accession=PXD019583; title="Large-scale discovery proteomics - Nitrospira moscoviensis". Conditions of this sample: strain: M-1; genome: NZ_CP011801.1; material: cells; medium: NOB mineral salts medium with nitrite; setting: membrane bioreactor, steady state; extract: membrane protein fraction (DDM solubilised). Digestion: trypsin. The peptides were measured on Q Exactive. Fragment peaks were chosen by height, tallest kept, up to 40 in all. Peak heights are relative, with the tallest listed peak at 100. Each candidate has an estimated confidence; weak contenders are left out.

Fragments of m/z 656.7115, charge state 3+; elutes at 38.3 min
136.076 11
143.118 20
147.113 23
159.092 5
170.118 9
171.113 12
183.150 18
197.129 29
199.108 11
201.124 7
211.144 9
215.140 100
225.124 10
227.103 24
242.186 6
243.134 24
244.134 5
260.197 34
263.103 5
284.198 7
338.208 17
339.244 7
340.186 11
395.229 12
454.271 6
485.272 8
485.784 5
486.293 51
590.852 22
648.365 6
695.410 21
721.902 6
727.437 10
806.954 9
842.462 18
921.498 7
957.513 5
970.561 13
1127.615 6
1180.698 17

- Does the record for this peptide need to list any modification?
  Nope.

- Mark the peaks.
  y1: 147.11
y2: 260.20
y4: 486.29
y7: 727.44
y8: 842.46
y9: 970.56
y9 2+: 485.78
y11: 1180.70
y11 2+: 590.85
y12 2+: 648.37
y13 2+: 721.90
y15 2+: 806.95
b2: 243.13
y2-H2O: 242.19
b2-H2O: 225.12
b3-H2O: 338.21
b4-H2O: 395.23
a2: 215.14
int LG-CO: 143.12
int LG: 171.11
int PL-CO: 183.15
int PE-CO: 199.11
int PL: 211.14
int PE: 227.10
int FD: 263.10
int ILG: 284.20
int LPE: 340.19
int DPLK: 454.27

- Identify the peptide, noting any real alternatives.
  EILGIFDPLKDAGLPELK 99%